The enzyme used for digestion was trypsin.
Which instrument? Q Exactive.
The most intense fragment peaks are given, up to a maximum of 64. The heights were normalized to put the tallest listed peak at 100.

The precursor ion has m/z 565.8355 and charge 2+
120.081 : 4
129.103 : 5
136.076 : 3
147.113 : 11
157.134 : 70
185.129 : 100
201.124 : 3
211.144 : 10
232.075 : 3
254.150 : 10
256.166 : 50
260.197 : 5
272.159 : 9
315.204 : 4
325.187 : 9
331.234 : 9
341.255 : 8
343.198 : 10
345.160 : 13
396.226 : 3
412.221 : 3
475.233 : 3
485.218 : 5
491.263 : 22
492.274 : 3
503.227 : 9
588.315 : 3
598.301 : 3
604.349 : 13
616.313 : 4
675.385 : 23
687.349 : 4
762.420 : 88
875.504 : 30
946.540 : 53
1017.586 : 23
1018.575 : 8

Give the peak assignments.
147.113 y1
260.197 y2
331.234 y3
491.263 y4
604.349 y5
675.385 y6
762.420 y7
875.504 y8
946.540 y9
1017.586 y10
185.129 b2
256.166 b3
129.103 y1-H2O
157.134 a2
201.124 int LS
232.075 int C[Carbamidomethyl]A
254.150 int ALS-H2O
272.159 int ALS
343.198 int AALS
345.160 int ALC[Carbamidomethyl]

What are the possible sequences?
- LAALSALC[Carbamidomethyl]ALK (prob. 0.99)